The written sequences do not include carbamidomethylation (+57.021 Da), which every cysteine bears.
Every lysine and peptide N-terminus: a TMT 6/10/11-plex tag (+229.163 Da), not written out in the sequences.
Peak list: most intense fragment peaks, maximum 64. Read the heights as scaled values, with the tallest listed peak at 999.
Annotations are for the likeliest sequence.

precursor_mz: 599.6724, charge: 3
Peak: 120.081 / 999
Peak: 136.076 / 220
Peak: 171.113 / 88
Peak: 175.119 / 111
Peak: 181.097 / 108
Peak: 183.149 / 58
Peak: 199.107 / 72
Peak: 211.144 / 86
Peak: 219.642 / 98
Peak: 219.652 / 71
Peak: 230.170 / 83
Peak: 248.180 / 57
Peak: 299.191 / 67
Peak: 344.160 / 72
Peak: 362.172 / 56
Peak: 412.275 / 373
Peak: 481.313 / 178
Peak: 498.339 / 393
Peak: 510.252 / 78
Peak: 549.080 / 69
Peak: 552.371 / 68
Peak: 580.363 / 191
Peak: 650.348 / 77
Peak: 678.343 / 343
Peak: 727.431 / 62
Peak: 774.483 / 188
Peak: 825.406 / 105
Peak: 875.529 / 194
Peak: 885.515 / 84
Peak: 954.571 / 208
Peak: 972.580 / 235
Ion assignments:
- imm(F), 120.081
- imm(Y), 136.076
- internal PT-CO, 171.113
- y(1)+, 175.119
- internal PT-H2O, 181.097
- internal LP-CO, 183.149
- internal PT, 199.107
- internal LP, 211.144
- tag ion, 230.170
- internal PTY-H2O, 344.160
- internal PTY, 362.172
- b(2)-H3PO4+, 412.275
- y(4)-NH3+, 481.313
- y(4)+, 498.339
- b(2)+, 510.252
- b(4)-H3PO4+, 580.363
- a(4)+, 650.348
- b(4)+, 678.343
- b(5)-H3PO4+, 727.431
- y(6)+, 774.483
- b(5)+, 825.406
- y(7)+, 875.529
- y(8)-H2O+, 954.571
- y(8)+, 972.580
Assignment: S[Phospho]LPAFPTYLPLIR - fairly confident
PTMs: phosphorylation on S1
Calculated mass: 1795.9840 Da
Precursor error: +6.3 ppm
Explained intensity: 90%
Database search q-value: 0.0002
Protein match: Lysosomal-trafficking regulator (Lyst, P97412)
Taxon: Mus musculus

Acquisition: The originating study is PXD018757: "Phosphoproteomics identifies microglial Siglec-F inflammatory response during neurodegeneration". The sample originates from Mus musculus. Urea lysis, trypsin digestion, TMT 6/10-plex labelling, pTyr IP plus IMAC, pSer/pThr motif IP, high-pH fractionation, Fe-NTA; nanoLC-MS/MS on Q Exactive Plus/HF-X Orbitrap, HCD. Sample conditions: method: TMT labelled, phosphopeptide enrichment, LC-MS/MS. Digestion of the proteins employed trypsin. Frag. method: HCD.